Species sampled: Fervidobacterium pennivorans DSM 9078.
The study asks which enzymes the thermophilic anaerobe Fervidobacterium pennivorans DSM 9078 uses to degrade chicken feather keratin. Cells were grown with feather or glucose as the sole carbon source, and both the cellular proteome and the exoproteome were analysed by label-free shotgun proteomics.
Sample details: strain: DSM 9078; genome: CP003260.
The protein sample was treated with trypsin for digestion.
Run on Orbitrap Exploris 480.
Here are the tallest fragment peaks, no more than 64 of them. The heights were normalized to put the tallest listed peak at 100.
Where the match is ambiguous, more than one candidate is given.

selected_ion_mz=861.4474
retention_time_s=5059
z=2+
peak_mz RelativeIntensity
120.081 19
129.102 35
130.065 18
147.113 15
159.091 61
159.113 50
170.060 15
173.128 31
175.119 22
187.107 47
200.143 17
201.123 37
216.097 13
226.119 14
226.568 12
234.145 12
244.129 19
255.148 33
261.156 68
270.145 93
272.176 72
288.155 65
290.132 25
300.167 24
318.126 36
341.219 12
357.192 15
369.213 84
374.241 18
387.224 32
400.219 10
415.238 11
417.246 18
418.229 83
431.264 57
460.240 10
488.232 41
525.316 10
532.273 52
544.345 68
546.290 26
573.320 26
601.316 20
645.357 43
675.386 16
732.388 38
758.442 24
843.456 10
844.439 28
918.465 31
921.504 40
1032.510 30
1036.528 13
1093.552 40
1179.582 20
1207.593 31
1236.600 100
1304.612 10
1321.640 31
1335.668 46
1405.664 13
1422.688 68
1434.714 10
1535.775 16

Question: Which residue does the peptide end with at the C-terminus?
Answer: Lysine (K).

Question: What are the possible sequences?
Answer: SVTVVGFNWSINPSSK (99%)

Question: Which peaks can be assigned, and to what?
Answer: imm. F 120.081, y1-H2O 129.102, y1 147.113, imm. W 159.091, a2 159.113, internal-VT-CO 173.128, b2 187.107, internal-VT 201.123, y2 234.145, b3-H2O 270.145, b3 288.155, b4-H2O 369.213, b4 387.224, y4-H2O 400.219, y4 418.229, y5 532.273, y6 645.357, y7 732.388, y8 918.465, y9 1032.510, y10 1179.582, y11 1236.600, y12 1335.668, y14 1535.775

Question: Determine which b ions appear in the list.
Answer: b2, b3 and b4.

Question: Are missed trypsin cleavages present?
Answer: Zero.

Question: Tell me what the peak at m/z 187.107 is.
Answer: The ion b2 accounts for m/z 187.107: the first 2 residues (SV), charge 1+.